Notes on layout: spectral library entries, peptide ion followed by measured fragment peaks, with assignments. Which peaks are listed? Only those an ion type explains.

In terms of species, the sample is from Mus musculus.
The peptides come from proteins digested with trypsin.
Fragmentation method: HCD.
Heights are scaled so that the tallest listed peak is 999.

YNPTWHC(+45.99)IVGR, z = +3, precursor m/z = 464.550
	159.092[307] imm. W
	171.113[163] internal PT-CO
	175.119[89] y1
	181.097[79] internal PT-H2O
	199.108[137] internal PT
	212.103[43] internal NP
	232.141[142] y2
	250.119[156] a2
	261.087[307] b2-NH3
	278.114[331] b2
	324.145[97] internal WH
	331.209[237] y3
	365.678[482] y6++
	372.181[230] y9+++
	425.192[56] internal TWH
	444.293[228] y4
	450.205[217] y7-NH3++
	458.718[333] y7++
	500.236[70] y8-H2O++
	509.241[318] y8++
	522.246[79] internal PTWH
	548.763[85] y9-H2O++
	557.768[999] y9++
	593.290[790] y5
	606.279[53] y10-NH3++
	614.789[44] y10++
	730.348[732] y6
	916.428[438] y7
	1017.474[189] y8
Estimated confidence: 99%

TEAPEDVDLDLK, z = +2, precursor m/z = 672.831
	141.102[42] internal AP-CO
	147.113[79] y1
	169.097[54] internal AP
	199.108[47] internal PE-CO
	203.102[427] a2
	213.087[26] b2-H2O
	227.103[84] internal PE
	231.097[999] b2
	260.197[243] y2
	280.129[48] internal EAP-H2O
	284.124[51] b3-H2O
	298.140[37] internal EAP
	302.134[248] b3
	342.130[84] internal PED
	375.224[53] y3
	441.197[47] internal PEDV
	488.308[100] y4
	522.266[803] y9++
	556.225[90] internal PEDVD
	557.785[207] y10++
	603.335[107] y5
	669.310[31] internal PEDVDL
	702.404[111] y6
	817.430[252] y7
	928.460[27] y8-H2O
	946.472[242] y8
	1025.519[37] y9-H2O
	1043.525[938] y9
	1114.562[424] y10
Estimated confidence: 99%

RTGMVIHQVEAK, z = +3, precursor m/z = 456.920
	101.071[123] imm. Q
	102.055[131] imm. E
	110.072[557] imm. H
	129.102[999] y1-H2O
	130.086[329] y1-NH3
	147.113[441] y1
	200.139[61] y2-H2O
	218.150[398] y2
	266.125[72] internal HQ
	356.193[159] y6++
	398.217[212] b7++
	404.225[264] y7-NH3++
	446.219[139] b4
	446.261[75] y4
	451.244[78] p-NH3+++
	462.248[609] b8++
	494.236[81] internal HQVE
	511.782[233] b9++
	545.286[442] b5
	557.298[138] y5-NH3
	567.790[86] b10-NH3++
	574.319[143] y5
	576.303[350] b10++
	611.822[73] b11++
	630.376[231] a6
	658.371[451] b6
	711.381[262] y6
	795.429[223] b7
Estimated confidence: 99%

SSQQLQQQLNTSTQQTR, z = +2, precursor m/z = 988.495
	175.119[111] y1
	216.098[65] internal SQ
	242.150[102] internal QL
	257.124[310] internal QQ
	276.166[136] y2
	285.119[143] b3-H2O
	303.130[115] b3
	370.208[147] internal QQL
	404.225[159] y3
	413.178[79] b4-H2O
	414.161[68] b4-NH3
	431.188[330] b4
	498.267[61] internal QQLQ
	526.262[86] b5-H2O
	527.244[113] b5-NH3
	532.284[165] y4
	544.272[295] b5
	633.331[195] y5
	655.304[74] b6-NH3
	672.331[101] b6
	720.363[344] y6
	800.390[107] b7
	821.409[394] y7
	892.451[57] y15-H2O++
	917.442[61] y8-H2O
	918.428[104] y8-NH3
	928.449[80] b8
	935.454[829] y8
	1030.528[55] y9-H2O
	1031.514[78] y9-NH3
	1048.538[760] y9
	1158.579[64] y10-H2O
	1159.574[157] y10-NH3
	1176.596[798] y10
	1286.646[86] y11-H2O
	1287.630[260] y11-NH3
	1304.655[999] y11
	1414.702[88] y12-H2O
	1415.690[353] y12-NH3
	1432.713[964] y12
	1528.773[82] y13-NH3
	1545.797[488] y13
	1673.844[78] y14
Estimated confidence: 99%

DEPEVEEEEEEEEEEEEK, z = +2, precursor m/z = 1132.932
	245.076[247] b2
	326.171[915] internal PEV
	387.187[227] y3-H2O
	455.211[309] internal EPEV
	471.174[205] b4
	534.242[296] y4
	921.372[218] y7
	1050.400[300] y8
	1179.458[255] y9
	1308.495[703] y10
	1437.540[342] y11
	1566.584[652] y12
	1695.617[999] y13
	1794.682[279] y14
Estimated confidence: 99%

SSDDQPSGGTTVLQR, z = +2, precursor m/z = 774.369
	147.076[24] a2
	157.097[21] internal PS-CO
	175.071[42] b2
	175.119[56] y1
	185.092[18] internal PS
	226.118[53] internal QP
	231.061[22] internal DD
	244.093[44] internal DQ
	272.088[49] b3-H2O
	290.099[52] b3
	303.177[19] y2
	387.115[24] b4-H2O
	405.123[115] b4
	416.261[88] y3
	508.281[61] y10++
	515.173[41] b5-H2O
	515.332[18] y4
	533.185[57] b5
	563.305[37] y11-H2O++
	616.378[22] y5
	717.426[19] y6
	765.857[18] p-NH3++
	831.470[89] y8
	918.500[120] y9
	997.543[49] y10-H2O
	998.533[43] y10-NH3
	1015.552[999] y10
	1126.587[23] y11-NH3
Estimated confidence: 99%